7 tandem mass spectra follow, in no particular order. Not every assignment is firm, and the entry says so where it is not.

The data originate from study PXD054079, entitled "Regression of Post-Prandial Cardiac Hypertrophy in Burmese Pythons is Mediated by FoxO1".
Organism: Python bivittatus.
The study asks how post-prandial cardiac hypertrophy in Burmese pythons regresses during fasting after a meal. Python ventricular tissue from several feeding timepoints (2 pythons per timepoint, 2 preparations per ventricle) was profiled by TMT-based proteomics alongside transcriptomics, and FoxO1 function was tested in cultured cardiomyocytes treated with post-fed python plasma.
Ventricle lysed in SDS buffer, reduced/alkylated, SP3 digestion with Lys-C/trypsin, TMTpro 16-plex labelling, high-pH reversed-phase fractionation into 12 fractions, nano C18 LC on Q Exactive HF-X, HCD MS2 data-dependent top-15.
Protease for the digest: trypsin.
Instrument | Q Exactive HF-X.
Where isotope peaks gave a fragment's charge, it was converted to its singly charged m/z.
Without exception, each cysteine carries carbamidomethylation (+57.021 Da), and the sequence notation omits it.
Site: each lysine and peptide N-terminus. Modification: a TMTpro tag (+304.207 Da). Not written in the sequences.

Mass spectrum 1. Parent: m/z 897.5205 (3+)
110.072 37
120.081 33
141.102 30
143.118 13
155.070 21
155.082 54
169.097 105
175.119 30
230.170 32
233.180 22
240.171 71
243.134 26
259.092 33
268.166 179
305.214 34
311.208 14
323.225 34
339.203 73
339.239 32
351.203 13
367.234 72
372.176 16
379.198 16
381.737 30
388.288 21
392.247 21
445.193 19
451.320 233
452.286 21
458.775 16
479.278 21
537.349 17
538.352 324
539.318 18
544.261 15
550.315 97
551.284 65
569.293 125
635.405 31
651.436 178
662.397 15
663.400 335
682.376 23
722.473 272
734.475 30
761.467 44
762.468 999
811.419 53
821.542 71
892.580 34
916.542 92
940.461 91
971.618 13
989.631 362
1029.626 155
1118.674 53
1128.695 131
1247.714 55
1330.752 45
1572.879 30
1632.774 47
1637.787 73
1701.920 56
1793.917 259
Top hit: SSAIVPGIVSDLEEPAVALSK
Posterior probability: 99%
Intensity explained: 80%; Measured neutral mass: 2689.540 Da
Assigned peaks:
  141.102 int(PA-CO)
  155.082 int(PG)
  169.097 int(PA)
  243.134 int(LE)
  259.092 int(EE)
  268.166 int(PGI)
  305.214 intact tag
  339.203 int(PAVA)
  367.234 int(IVPG)
  372.176 int(LEE)
  392.247 b1
  445.193 int(SDLE)
  451.320 y1
  452.286 int(PAVAL)
  479.278 b2
  538.352 y2
  539.318 int(PAVALS)
  550.315 b3
  569.293 int(PGIVSD)
  635.405 a4
  651.436 y3
  663.400 b4
  722.473 y4
  734.475 a5
  762.468 b5
  821.542 y5
  892.580 y6
  916.542 b7
  971.618 y7-H2O
  989.631 y7
  1029.626 b8
  1118.674 y8
  1128.695 b9
  1247.714 y9
  1330.752 b11
  1572.879 b13
  1701.920 b14

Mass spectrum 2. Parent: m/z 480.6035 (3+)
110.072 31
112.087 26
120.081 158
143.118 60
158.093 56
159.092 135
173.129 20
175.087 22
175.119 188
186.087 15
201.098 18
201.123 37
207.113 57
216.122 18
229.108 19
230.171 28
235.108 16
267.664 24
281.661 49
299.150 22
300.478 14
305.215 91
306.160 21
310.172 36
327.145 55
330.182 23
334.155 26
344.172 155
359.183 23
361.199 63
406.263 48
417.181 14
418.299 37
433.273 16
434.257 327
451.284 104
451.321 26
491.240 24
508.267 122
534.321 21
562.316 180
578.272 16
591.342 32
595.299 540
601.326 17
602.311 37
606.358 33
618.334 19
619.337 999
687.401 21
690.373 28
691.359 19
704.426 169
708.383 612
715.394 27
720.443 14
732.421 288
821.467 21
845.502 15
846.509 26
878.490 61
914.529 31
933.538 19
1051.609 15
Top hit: EQGIISFWR
Posterior probability: 80%
Could also be: EQGILSFWR (confidence 15%)
Mass alone cannot separate the I and L versions.
Measured neutral mass: 1438.789 Da
Assigned peaks (first sequence):
  112.087 immonium R-NH3
  120.081 immonium F
  158.093 y1-NH3
  159.092 immonium W
  173.129 int(IS-CO)
  175.119 y1
  186.087 int(QG)
  201.123 int(IS)
  207.113 int(SF-CO)
  235.108 int(SF)
  305.215 intact tag
  306.160 int(FW-CO)
  334.155 int(FW)
  344.172 y2-NH3
  361.199 y2
  406.263 a1
  434.257 b1
  491.240 y3-NH3
  508.267 y3
  534.321 a2
  562.316 b2
  578.272 y4-NH3
  591.342 a3
  595.299 y4
  601.326 b3-H2O
  602.311 b3-NH3
  619.337 b3
  690.373 y5-H2O
  691.359 y5-NH3
  704.426 a4
  708.383 y5
  715.394 b4-NH3
  732.421 b4
  821.467 y6
  845.502 b5
  878.490 y7
  914.529 b6-H2O

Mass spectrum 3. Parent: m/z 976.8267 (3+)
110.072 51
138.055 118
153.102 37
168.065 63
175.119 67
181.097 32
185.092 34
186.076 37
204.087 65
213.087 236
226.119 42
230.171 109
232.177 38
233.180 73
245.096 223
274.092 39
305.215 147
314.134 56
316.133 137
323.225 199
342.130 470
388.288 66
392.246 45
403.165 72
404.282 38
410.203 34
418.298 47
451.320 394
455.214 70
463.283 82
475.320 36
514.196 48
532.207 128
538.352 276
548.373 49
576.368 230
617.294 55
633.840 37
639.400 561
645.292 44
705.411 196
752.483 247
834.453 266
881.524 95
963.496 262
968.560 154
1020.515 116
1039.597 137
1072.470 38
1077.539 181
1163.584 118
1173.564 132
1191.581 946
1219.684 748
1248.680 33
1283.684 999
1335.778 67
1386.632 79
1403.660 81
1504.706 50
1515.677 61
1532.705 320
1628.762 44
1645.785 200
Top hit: SAIEEEGGNPDEIPM[Oxidation]ASEITSK
Posterior probability: 99%
Intensity explained: 85%; Measured neutral mass: 2927.458 Da
Assigned peaks:
  185.092 int(PD-CO)
  213.087 int(PD)
  245.096 int(PM[Oxidation])
  305.215 intact tag
  316.133 int(PM[Oxidation]A)
  342.130 int(PDE)
  392.246 b1
  403.165 int(PM[Oxidation]AS)
  451.320 y1
  455.214 int(PDEI)
  463.283 b2
  532.207 int(PM[Oxidation]ASE)
  538.352 y2
  548.373 a3
  576.368 b3
  639.400 y3
  645.292 int(PM[Oxidation]ASEI)
  705.411 b4
  752.483 y4
  834.453 b5
  881.524 y5
  963.496 b6
  968.560 y6
  1020.515 b7
  1039.597 y7
  1077.539 b8
  1163.584 a9
  1173.564 b9-H2O
  1191.581 b9
  1219.684 y9-CH4SO
  1283.684 y9
  1386.632 b11-NH3
  1403.660 b11
  1504.706 a12
  1515.677 b12-NH3
  1532.705 b12
  1628.762 b13-NH3
  1645.785 b13

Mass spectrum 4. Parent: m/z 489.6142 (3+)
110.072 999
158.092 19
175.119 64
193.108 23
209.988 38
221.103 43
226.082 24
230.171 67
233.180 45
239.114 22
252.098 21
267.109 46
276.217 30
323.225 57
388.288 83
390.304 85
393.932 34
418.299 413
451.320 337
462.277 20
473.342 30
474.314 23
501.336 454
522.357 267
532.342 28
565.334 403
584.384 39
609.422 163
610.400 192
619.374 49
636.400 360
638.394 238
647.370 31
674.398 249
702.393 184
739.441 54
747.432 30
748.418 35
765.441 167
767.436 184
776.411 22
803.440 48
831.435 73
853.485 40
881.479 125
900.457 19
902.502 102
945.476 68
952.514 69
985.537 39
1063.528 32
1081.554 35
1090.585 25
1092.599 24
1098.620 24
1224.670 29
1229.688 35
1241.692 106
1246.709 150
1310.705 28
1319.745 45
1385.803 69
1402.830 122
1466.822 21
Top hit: LM[Oxidation]HENAK
Posterior probability: 99%
Intensity explained: 72%; Measured neutral mass: 1465.821 Da
Assigned peaks:
  110.072 immonium H
  239.114 int(HE-CO)
  267.109 int(HE)
  390.304 a1
  418.299 b1
  451.320 y1
  501.336 b2-CH4SO
  522.357 y2
  565.334 b2
  619.374 y3-NH3
  636.400 y3
  638.394 b3-CH4SO
  674.398 a3
  702.393 b3
  747.432 y4-H2O
  748.418 y4-NH3
  765.441 y4
  767.436 b4-CH4SO
  803.440 a4
  831.435 b4
  881.479 b5-CH4SO
  902.502 y5
  945.476 b5
  952.514 b6-CH4SO
  985.537 y6-CH4SO
  1466.822 prec

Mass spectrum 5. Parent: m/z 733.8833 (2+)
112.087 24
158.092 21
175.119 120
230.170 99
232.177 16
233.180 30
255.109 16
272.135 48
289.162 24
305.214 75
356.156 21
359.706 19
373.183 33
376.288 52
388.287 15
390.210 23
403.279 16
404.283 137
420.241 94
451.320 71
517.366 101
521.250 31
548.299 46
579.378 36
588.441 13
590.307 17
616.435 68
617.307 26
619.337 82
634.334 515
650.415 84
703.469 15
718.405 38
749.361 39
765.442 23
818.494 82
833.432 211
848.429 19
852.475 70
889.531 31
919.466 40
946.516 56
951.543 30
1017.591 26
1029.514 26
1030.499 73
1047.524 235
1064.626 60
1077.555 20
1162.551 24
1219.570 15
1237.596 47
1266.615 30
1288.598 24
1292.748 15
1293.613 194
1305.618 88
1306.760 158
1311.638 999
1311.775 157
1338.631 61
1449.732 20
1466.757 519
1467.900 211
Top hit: DQAVDLMTNR
Posterior probability: 99%
Intensity explained: 43%; Measured neutral mass: 1465.752 Da
Assigned peaks:
  112.087 immonium R-NH3
  158.092 y1-NH3
  175.119 y1
  272.135 y2-NH3
  289.162 y2
  305.214 intact tag
  373.183 y3-NH3
  390.210 y3
  420.241 b1
  521.250 y4
  548.299 b2
  617.307 y5-NH3
  619.337 b3
  634.334 y5
  718.405 b4
  749.361 y6
  833.432 b5
  848.429 y7
  919.466 y8
  946.516 b6
  1029.514 y9-H2O
  1030.499 y9-NH3
  1047.524 y9
  1077.555 b7
  1466.757 prec

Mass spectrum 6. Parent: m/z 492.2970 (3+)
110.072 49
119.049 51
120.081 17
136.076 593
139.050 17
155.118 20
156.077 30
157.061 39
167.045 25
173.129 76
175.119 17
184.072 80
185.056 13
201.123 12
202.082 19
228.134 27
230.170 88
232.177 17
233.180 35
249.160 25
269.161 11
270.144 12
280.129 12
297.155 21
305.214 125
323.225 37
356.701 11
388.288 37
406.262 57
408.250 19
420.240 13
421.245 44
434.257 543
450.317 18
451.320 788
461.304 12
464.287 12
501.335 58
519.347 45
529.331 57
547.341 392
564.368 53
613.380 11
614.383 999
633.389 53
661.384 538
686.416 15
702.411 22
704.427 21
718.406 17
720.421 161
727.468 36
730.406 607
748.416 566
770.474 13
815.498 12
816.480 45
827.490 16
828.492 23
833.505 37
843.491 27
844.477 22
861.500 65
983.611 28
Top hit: ELNSLYK
Posterior probability: 50%
Could also be: EINSLYK (confidence 50%)
Mass alone cannot separate the I and L versions.
Measured neutral mass: 1473.869 Da
Assigned peaks (first sequence):
  136.076 immonium Y
  173.129 int(SL-CO)
  184.072 int(NS-H2O)
  201.123 int(SL)
  202.082 int(NS)
  228.134 int(LN)
  305.214 intact tag
  406.262 a1
  434.257 b1
  451.320 y1
  519.347 a2
  529.331 b2-H2O
  547.341 b2
  614.383 y2
  633.389 a3
  661.384 b3
  720.421 a4
  727.468 y3
  730.406 b4-H2O
  748.416 b4
  833.505 a5
  843.491 b5-H2O
  844.477 b5-NH3
  861.500 b5

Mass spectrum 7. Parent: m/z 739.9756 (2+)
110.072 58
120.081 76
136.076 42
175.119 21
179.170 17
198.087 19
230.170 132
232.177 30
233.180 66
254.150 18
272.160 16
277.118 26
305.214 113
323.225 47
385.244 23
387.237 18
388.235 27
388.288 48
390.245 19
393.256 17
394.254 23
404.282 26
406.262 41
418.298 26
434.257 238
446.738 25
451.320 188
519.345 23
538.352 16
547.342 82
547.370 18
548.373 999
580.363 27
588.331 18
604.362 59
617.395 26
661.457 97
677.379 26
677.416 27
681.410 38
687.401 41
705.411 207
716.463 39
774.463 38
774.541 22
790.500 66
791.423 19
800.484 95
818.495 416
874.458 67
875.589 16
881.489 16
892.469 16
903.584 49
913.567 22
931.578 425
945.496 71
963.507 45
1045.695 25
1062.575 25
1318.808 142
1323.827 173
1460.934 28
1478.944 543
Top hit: ELGTLIPK
Posterior probability: 99%
Intensity explained: 71%; Measured neutral mass: 1477.937 Da
Assigned peaks:
  254.150 int(LGT-H2O)
  272.160 int(LGT)
  305.214 intact tag
  385.244 int(LGTL)
  406.262 a1
  434.257 b1
  451.320 y1
  519.345 a2
  547.342 b2
  548.373 y2
  604.362 b3
  661.457 y3
  677.416 a4
  687.401 b4-H2O
  705.411 b4
  774.541 y4
  790.500 a5
  800.484 b5-H2O
  818.495 b5
  875.589 y5
  903.584 a6
  913.567 b6-H2O
  931.578 b6
  1045.695 y7
  1478.944 prec